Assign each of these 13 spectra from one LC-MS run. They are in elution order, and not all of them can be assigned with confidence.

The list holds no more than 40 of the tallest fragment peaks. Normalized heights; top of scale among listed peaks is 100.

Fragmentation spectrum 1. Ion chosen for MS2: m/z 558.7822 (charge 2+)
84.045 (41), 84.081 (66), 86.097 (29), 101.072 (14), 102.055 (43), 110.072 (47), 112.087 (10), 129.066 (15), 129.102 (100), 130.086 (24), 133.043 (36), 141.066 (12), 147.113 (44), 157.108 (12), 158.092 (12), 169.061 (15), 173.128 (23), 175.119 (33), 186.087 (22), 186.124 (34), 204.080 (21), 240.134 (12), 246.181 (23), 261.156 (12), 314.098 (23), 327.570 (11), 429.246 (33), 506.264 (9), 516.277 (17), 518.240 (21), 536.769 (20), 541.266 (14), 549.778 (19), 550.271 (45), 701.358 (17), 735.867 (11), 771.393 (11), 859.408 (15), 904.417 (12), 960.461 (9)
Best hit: RTPQEGC[+57.0215]LR
Probability correct: 90%
Stretches of unproven order: P3-L8
Matched peaks:
84.045 41 E-H2O immonium
84.081 66 ?
86.097 29 L/I immonium
101.072 14 Q immonium
102.055 43 E immonium
110.072 47 ?
112.087 10 R-NH3 immonium
129.066 15 ?
129.102 100 ?
130.086 24 ?
133.043 36 C(cam) immonium
141.066 12 ?
147.113 44 ?
157.108 12 y1-H2O
158.092 12 y1-NH3
169.061 15 ?
173.128 23 ?
175.119 33 y1
186.087 22 ?
186.124 34 ?
204.080 21 ?
240.134 12 ?
246.181 23 ?
261.156 12 ?
314.098 23 ?
327.570 11 ?
429.246 33 ?
506.264 9 ?
516.277 17 ?
518.240 21 ?
536.769 20 ?
541.266 14 ?
549.778 19 prec-H2O^2
550.271 45 prec-NH3^2
701.358 17 ?
735.867 11 ?
771.393 11 ?
859.408 15 y7
904.417 12 ?
960.461 9 y8

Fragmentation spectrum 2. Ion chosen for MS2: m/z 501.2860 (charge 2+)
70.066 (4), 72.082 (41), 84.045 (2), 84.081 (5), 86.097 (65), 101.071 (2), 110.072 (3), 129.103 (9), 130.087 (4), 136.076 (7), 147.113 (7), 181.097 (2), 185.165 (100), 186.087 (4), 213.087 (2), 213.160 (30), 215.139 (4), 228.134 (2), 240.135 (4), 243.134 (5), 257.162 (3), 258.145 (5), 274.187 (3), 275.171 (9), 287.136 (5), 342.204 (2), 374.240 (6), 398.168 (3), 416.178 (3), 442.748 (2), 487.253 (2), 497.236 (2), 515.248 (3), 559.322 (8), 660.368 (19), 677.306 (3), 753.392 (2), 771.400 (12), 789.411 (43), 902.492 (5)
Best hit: VIETGQVQK
Probability correct: 99%
Stretches of unproven order: G5-Q6
Matched peaks:
70.066 4 ?
72.082 41 V immonium
84.045 2 E-H2O immonium
84.081 5 K-NH3 immonium
86.097 65 L/I immonium
101.071 2 Q immonium
110.072 3 ?
129.103 9 y1-H2O
130.087 4 y1-NH3
136.076 7 ?
147.113 7 y1
181.097 2 ?
185.165 100 a2
186.087 4 int GQ
213.087 2 ?
213.160 30 b2
215.139 4 int IE-CO
228.134 2 int QV
240.135 4 ?
243.134 5 int IE
257.162 3 y2-H2O
258.145 5 y2-NH3
274.187 3 ?
275.171 9 y2
287.136 5 int TGQ
342.204 2 b3
374.240 6 y3
398.168 3 ?
416.178 3 int ETGQ
442.748 2 y8-H2O^2
487.253 2 ?
497.236 2 ?
515.248 3 ?
559.322 8 y5
660.368 19 y6
677.306 3 ?
753.392 2 ?
771.400 12 y7-H2O
789.411 43 y7
902.492 5 y8

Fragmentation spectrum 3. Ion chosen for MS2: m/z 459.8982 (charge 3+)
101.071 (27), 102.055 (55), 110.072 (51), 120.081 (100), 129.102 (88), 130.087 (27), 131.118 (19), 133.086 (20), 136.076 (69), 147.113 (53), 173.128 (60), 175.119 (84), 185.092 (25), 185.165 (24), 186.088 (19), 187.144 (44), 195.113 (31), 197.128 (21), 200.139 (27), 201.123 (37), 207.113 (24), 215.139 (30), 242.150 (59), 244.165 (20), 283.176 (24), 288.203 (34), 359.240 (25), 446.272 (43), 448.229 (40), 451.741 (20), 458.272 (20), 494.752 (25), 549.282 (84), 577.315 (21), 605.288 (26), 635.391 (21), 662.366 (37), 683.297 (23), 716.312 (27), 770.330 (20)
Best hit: KGSEEGQLTC[+57.0215]LR
Probability correct: 90%
Stretches of unproven order: K1-Q7
Matched peaks:
101.071 27 Q immonium
102.055 55 E immonium
110.072 51 ?
120.081 100 ?
129.102 88 ?
130.087 27 ?
131.118 19 ?
133.086 20 ?
136.076 69 ?
147.113 53 ?
173.128 60 ?
175.119 84 y1
185.092 25 ?
185.165 24 ?
186.088 19 ?
187.144 44 ?
195.113 31 ?
197.128 21 ?
200.139 27 ?
201.123 37 ?
207.113 24 ?
215.139 30 ?
242.150 59 ?
244.165 20 ?
283.176 24 ?
288.203 34 y2
359.240 25 ?
446.272 43 ?
448.229 40 y3
451.741 20 ?
458.272 20 ?
494.752 25 ?
549.282 84 y4
577.315 21 ?
605.288 26 ?
635.391 21 ?
662.366 37 y5
683.297 23 ?
716.312 27 ?
770.330 20 ?

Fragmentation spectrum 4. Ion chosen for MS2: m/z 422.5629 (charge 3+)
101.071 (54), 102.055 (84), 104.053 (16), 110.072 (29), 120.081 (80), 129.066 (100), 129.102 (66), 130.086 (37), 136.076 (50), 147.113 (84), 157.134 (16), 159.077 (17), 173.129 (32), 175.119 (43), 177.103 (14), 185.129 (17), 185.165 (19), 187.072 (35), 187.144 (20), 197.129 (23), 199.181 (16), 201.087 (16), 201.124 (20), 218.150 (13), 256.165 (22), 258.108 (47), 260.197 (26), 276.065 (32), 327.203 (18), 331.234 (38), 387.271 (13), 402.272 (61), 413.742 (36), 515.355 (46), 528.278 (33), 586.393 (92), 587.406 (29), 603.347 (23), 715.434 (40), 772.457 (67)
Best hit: LREEVETYVK
Probability correct: 60%
Matched peaks:
101.071 54 ?
102.055 84 E immonium
104.053 16 ?
110.072 29 ?
120.081 80 ?
129.066 100 ?
129.102 66 y1-H2O
130.086 37 y1-NH3
136.076 50 Y immonium
147.113 84 y1
157.134 16 ?
159.077 17 ?
173.129 32 ?
175.119 43 ?
177.103 14 ?
185.129 17 ?
185.165 19 ?
187.072 35 ?
187.144 20 ?
197.129 23 ?
199.181 16 ?
201.087 16 ?
201.124 20 ?
218.150 13 ?
256.165 22 ?
258.108 47 ?
260.197 26 ?
276.065 32 ?
327.203 18 ?
331.234 38 ?
387.271 13 ?
402.272 61 ?
413.742 36 ?
515.355 46 ?
528.278 33 b4
586.393 92 ?
587.406 29 ?
603.347 23 ?
715.434 40 ?
772.457 67 ?

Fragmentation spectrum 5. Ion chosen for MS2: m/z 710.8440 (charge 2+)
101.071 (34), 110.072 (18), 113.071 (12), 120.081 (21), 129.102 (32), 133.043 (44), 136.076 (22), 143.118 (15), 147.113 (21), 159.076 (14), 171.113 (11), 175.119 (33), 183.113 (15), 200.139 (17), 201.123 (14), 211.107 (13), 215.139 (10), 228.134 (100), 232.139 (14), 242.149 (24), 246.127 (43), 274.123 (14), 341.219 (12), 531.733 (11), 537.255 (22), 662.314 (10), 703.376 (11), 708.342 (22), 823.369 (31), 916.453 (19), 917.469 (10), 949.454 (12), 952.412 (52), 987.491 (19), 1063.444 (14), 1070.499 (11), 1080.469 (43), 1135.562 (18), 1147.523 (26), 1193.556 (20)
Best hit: LNIQEDSNFQGR
Probability correct: 99%
Stretches of unproven order: L1-N2, S7-Q10
Matched peaks:
101.071 34 Q immonium
110.072 18 ?
113.071 12 ?
120.081 21 F immonium
129.102 32 ?
133.043 44 ?
136.076 22 ?
143.118 15 ?
147.113 21 ?
159.076 14 ?
171.113 11 ?
175.119 33 y1
183.113 15 ?
200.139 17 a2
201.123 14 ?
211.107 13 b2-NH3
215.139 10 ?
228.134 100 b2
232.139 14 y2
242.149 24 int IQ
246.127 43 ?
274.123 14 ?
341.219 12 b3
531.733 11 y9-H2O^2
537.255 22 ?
662.314 10 ?
703.376 11 ?
708.342 22 y6
823.369 31 y7
916.453 19 ?
917.469 10 ?
949.454 12 ?
952.412 52 y8
987.491 19 ?
1063.444 14 y9-NH3
1070.499 11 ?
1080.469 43 y9
1135.562 18 ?
1147.523 26 ?
1193.556 20 y10

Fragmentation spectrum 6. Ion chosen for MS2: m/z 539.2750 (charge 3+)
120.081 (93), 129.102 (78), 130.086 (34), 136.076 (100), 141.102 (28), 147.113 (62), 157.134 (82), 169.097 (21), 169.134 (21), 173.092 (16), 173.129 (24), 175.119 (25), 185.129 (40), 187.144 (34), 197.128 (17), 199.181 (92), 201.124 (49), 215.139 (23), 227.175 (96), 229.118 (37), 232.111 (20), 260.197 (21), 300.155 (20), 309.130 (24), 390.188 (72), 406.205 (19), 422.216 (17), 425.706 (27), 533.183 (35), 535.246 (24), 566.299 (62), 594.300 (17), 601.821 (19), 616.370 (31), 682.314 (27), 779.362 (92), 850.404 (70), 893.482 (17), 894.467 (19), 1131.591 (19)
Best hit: GNHLTAENYNELLK
Probability correct: 99%
Stretches of unproven order: G1-H3, T5-A6, N8-Y9, N10-E11
Matched peaks:
120.081 93 ?
129.102 78 y1-H2O
130.086 34 y1-NH3
136.076 100 Y immonium
141.102 28 ?
147.113 62 y1
157.134 82 ?
169.097 21 ?
169.134 21 ?
173.092 16 ?
173.129 24 ?
175.119 25 ?
185.129 40 ?
187.144 34 y3^2
197.128 17 ?
199.181 92 ?
201.124 49 ?
215.139 23 ?
227.175 96 ?
229.118 37 ?
232.111 20 ?
260.197 21 y2
300.155 20 ?
309.130 24 b3
390.188 72 ?
406.205 19 ?
422.216 17 b4
425.706 27 ?
533.183 35 ?
535.246 24 ?
566.299 62 ?
594.300 17 b6
601.821 19 ?
616.370 31 y5
682.314 27 ?
779.362 92 ?
850.404 70 ?
893.482 17 y7
894.467 19 ?
1131.591 19 ?

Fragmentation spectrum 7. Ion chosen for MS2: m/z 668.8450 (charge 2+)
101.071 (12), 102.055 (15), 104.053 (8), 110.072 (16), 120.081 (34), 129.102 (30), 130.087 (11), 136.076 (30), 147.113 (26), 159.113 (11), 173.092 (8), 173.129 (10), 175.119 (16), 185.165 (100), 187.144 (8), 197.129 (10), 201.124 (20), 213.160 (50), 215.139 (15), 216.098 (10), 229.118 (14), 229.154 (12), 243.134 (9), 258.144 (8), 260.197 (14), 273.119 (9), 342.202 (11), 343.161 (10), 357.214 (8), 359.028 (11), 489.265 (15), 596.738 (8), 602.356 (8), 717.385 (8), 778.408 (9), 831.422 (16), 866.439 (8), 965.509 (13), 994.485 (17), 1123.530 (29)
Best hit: TNGVVESIQFSR
Probability correct: 90%
Stretches of unproven order: T1-N2, E6-S11
Matched peaks:
101.071 12 Q immonium
102.055 15 E immonium
104.053 8 ?
110.072 16 ?
120.081 34 F immonium
129.102 30 ?
130.087 11 ?
136.076 30 ?
147.113 26 ?
159.113 11 ?
173.092 8 ?
173.129 10 ?
175.119 16 y1
185.165 100 ?
187.144 8 ?
197.129 10 ?
201.124 20 ?
213.160 50 ?
215.139 15 ?
216.098 10 b2
229.118 14 ?
229.154 12 ?
243.134 9 ?
258.144 8 ?
260.197 14 ?
273.119 9 b3
342.202 11 ?
343.161 10 ?
357.214 8 ?
359.028 11 ?
489.265 15 ?
596.738 8 ?
602.356 8 ?
717.385 8 ?
778.408 9 ?
831.422 16 ?
866.439 8 y7
965.509 13 y8
994.485 17 ?
1123.530 29 ?

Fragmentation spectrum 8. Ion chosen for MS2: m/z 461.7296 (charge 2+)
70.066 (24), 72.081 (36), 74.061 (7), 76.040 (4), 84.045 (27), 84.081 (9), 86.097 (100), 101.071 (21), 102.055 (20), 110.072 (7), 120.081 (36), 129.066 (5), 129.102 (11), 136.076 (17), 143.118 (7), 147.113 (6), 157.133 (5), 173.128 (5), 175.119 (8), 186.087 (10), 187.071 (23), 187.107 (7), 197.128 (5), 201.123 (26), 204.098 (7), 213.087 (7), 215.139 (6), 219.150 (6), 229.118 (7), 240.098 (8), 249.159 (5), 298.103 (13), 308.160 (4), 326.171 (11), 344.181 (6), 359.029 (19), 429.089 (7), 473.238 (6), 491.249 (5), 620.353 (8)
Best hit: ETIFVEQG
Probability correct: 95%
Stretches of unproven order: E1-I3, V5-E6
Matched peaks:
70.066 24 ?
72.081 36 V immonium
74.061 7 T immonium
76.040 4 y1
84.045 27 E-H2O immonium
84.081 9 ?
86.097 100 L/I immonium
101.071 21 Q immonium
102.055 20 a1
110.072 7 ?
120.081 36 F immonium
129.066 5 ?
129.102 11 ?
136.076 17 ?
143.118 7 ?
147.113 6 ?
157.133 5 ?
173.128 5 ?
175.119 8 ?
186.087 10 y2-H2O
187.071 23 y2-NH3
187.107 7 ?
197.128 5 int TI-H2O
201.123 26 int VE-CO
204.098 7 y2
213.087 7 b2-H2O
215.139 6 int TI
219.150 6 ?
229.118 7 int VE
240.098 8 ?
249.159 5 ?
298.103 13 ?
308.160 4 ?
326.171 11 b3-H2O
344.181 6 b3
359.029 19 ?
429.089 7 ?
473.238 6 b4-H2O
491.249 5 b4
620.353 8 ?

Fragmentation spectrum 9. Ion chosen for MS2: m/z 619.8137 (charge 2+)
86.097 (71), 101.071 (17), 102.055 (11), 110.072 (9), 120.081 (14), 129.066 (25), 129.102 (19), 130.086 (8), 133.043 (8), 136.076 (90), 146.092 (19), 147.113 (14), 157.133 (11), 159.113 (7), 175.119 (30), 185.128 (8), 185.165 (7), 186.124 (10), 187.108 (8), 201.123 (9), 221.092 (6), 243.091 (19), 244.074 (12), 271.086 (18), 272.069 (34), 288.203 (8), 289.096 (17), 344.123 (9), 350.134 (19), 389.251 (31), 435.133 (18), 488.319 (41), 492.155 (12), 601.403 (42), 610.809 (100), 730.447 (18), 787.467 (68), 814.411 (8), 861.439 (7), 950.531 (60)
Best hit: QC[+57.0215]YGEIVTLR
Probability correct: 99%
Stretches of unproven order: Q1-C2
Matched peaks:
86.097 71 L/I immonium
101.071 17 a1
102.055 11 E immonium
110.072 9 ?
120.081 14 ?
129.066 25 ?
129.102 19 ?
130.086 8 ?
133.043 8 C(cam) immonium
136.076 90 Y immonium
146.092 19 ?
147.113 14 ?
157.133 11 ?
159.113 7 ?
175.119 30 y1
185.128 8 ?
185.165 7 ?
186.124 10 ?
187.108 8 ?
201.123 9 int VT
221.092 6 int YG
243.091 19 ?
244.074 12 ?
271.086 18 b2-H2O
272.069 34 b2-NH3
288.203 8 y2
289.096 17 b2
344.123 9 ?
350.134 19 int YGE
389.251 31 y3
435.133 18 b3-NH3
488.319 41 y4
492.155 12 b4-NH3
601.403 42 y5
610.809 100 prec-H2O^2
730.447 18 y6
787.467 68 y7
814.411 8 ?
861.439 7 ?
950.531 60 y8

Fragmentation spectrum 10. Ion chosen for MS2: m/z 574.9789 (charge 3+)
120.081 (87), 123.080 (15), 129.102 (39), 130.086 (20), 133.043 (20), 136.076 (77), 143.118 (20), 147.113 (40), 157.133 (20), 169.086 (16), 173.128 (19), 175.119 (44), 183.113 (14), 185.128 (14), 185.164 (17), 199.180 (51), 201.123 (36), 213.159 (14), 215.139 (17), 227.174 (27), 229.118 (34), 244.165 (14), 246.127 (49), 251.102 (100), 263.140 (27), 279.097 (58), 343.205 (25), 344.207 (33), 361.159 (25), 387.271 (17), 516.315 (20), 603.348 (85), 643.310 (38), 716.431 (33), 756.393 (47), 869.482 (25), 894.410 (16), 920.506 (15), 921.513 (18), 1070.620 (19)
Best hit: C[+57.0215]LELHGPSLLSELVR
Probability correct: 99%
Stretches of unproven order: C1-H5, G6-S8, L13-V14
Matched peaks:
120.081 87 ?
123.080 15 ?
129.102 39 ?
130.086 20 ?
133.043 20 a1
136.076 77 ?
143.118 20 ?
147.113 40 ?
157.133 20 ?
169.086 16 ?
173.128 19 ?
175.119 44 y1
183.113 14 ?
185.128 14 ?
185.164 17 ?
199.180 51 ?
201.123 36 ?
213.159 14 ?
215.139 17 ?
227.174 27 ?
229.118 34 ?
244.165 14 ?
246.127 49 a2
251.102 100 ?
263.140 27 ?
279.097 58 ?
343.205 25 ?
344.207 33 ?
361.159 25 ?
387.271 17 y3
516.315 20 y4
603.348 85 y5
643.310 38 ?
716.431 33 y6
756.393 47 ?
869.482 25 ?
894.410 16 b8
920.506 15 ?
921.513 18 ?
1070.620 19 y10

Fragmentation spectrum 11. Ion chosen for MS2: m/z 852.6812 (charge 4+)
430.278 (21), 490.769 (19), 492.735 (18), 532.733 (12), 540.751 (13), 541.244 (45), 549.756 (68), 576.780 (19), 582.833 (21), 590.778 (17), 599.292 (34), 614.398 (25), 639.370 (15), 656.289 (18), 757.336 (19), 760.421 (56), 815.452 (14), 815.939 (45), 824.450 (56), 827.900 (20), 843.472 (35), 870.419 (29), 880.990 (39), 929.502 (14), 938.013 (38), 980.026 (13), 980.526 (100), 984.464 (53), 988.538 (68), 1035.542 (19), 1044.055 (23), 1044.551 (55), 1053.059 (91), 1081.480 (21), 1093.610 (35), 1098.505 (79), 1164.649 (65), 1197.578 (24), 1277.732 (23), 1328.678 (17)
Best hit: SLAEMDDTLNNVETNLQNQIAIHNDAIAALR
Probability correct: 90%
Stretches of unproven order: S1-V12, N18-Q19, N24-D25, A26-I27, A28-R31
Matched peaks:
430.278 21 y4
490.769 19 y9^2
492.735 18 ?
532.733 12 ?
540.751 13 ?
541.244 45 ?
549.756 68 ?
576.780 19 ?
582.833 21 y11^2
590.778 17 ?
599.292 34 ?
614.398 25 y6
639.370 15 y12^2
656.289 18 ?
757.336 19 ?
760.421 56 y14^2
815.452 14 y15-H2O^2
815.939 45 y15-NH3^2
824.450 56 y15^2
827.900 20 ?
843.472 35 y8
870.419 29 ?
880.990 39 y16^2
929.502 14 y17-NH3^2
938.013 38 y17^2
980.026 13 y18-NH3^2
980.526 100 y9
984.464 53 ?
988.538 68 y18^2
1035.542 19 ?
1044.055 23 y19-H2O^2
1044.551 55 y19-NH3^2
1053.059 91 y19^2
1081.480 21 ?
1093.610 35 y10
1098.505 79 ?
1164.649 65 y11
1197.578 24 ?
1277.732 23 y12
1328.678 17 ?

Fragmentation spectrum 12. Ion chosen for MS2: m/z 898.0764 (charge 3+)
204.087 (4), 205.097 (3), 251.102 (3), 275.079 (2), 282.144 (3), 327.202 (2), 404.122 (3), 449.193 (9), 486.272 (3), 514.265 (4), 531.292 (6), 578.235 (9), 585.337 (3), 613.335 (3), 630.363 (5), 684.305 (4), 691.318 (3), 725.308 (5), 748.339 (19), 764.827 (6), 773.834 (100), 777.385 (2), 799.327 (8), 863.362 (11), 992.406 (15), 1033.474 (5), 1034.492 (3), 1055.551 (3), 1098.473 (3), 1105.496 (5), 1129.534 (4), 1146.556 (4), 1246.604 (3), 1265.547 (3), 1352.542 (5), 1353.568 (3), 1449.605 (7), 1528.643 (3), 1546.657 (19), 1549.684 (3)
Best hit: GFVNLVENC[+57.0215]IPPSC[+57.0215]IEDGLEC[+57.0215]GGR
Probability correct: 99%
Stretches of unproven order: G1-F2, V3-L5, E7-C9, S13-C14, C21-R24
Matched peaks:
204.087 4 ?
205.097 3 b2
251.102 3 ?
275.079 2 int NC[+57.0215]
282.144 3 int PPS
327.202 2 int VNL
404.122 3 int ENC[+57.0215]
449.193 9 y4
486.272 3 ?
514.265 4 b5-NH3
531.292 6 b5
578.235 9 y5
585.337 3 ?
613.335 3 b6-NH3
630.363 5 b6
684.305 4 int PPSC[+57.0215]IE
691.318 3 y6
725.308 5 y13^2
748.339 19 y7
764.827 6 y14-H2O^2
773.834 100 y14^2
777.385 2 ?
799.327 8 ?
863.362 11 y8
992.406 15 y9
1033.474 5 b9
1034.492 3 ?
1055.551 3 ?
1098.473 3 ?
1105.496 5 y10
1129.534 4 b10-NH3
1146.556 4 b10
1246.604 3 ?
1265.547 3 ?
1352.542 5 y12
1353.568 3 ?
1449.605 7 y13
1528.643 3 y14-H2O
1546.657 19 y14
1549.684 3 ?

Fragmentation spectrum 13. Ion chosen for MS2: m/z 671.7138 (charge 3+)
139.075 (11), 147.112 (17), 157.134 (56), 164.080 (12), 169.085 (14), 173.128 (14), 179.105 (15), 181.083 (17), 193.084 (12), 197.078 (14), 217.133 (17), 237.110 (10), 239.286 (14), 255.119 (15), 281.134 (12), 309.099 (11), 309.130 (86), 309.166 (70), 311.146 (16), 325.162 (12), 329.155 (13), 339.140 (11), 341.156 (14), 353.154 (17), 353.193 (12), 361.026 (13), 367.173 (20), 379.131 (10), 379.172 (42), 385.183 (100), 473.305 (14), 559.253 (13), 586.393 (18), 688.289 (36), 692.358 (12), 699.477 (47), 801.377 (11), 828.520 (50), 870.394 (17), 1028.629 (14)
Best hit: AIPFANEELSLELLNLVK
Probability correct: 90%
Stretches of unproven order: A1-L9, S10-L11, N15-V17
Matched peaks:
139.075 11 ?
147.112 17 y1
157.134 56 a2
164.080 12 ?
169.085 14 ?
173.128 14 ?
179.105 15 ?
181.083 17 ?
193.084 12 ?
197.078 14 ?
217.133 17 ?
237.110 10 ?
239.286 14 ?
255.119 15 ?
281.134 12 ?
309.099 11 ?
309.130 86 ?
309.166 70 ?
311.146 16 ?
325.162 12 ?
329.155 13 ?
339.140 11 ?
341.156 14 ?
353.154 17 ?
353.193 12 ?
361.026 13 ?
367.173 20 ?
379.131 10 ?
379.172 42 ?
385.183 100 ?
473.305 14 y4
559.253 13 int PFANE
586.393 18 y5
688.289 36 int PFANEE
692.358 12 ?
699.477 47 y6
801.377 11 ?
828.520 50 y7
870.394 17 ?
1028.629 14 y9

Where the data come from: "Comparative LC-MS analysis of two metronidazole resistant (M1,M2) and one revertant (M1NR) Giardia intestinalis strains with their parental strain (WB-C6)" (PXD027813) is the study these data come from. The material is from Giardia lamblia ATCC 50803. Experimental condition: material: trophozoite cells; medium: TYI-S-33; strain: WB-C6; genotype: parental, metronidazole sensitive. The digestion used trypsin. Run on Q Exactive Plus, fragmented with HCD.